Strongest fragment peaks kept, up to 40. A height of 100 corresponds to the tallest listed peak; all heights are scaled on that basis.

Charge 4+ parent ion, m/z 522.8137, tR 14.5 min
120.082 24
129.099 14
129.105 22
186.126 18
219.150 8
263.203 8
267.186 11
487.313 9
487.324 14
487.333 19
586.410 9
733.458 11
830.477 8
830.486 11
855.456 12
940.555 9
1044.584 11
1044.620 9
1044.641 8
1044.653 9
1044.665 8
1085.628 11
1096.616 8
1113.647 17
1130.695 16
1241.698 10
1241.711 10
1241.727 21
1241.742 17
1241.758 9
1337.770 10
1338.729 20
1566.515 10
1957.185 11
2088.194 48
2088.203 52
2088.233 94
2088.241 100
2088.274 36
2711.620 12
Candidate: IGQRRFNLQKNFVGKVAL - 60%
Matched peaks:
120.08 → Imm-F
487.32 → y5
733.46 → y7
830.48 → y8-NH3
855.46 → b7-NH3
1044.62 → precursor^2
1085.63 → a9
1096.62 → b9-NH3
1113.65 → b9
1241.73 → b10
1337.77 → b11-H2O
1338.73 → b11-NH3

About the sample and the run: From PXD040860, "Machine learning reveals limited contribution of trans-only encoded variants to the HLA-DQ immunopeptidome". Sample from Homo sapiens. Data were acquired on peptides that had not been treated with a protease. Instrument = TripleTOF 5600.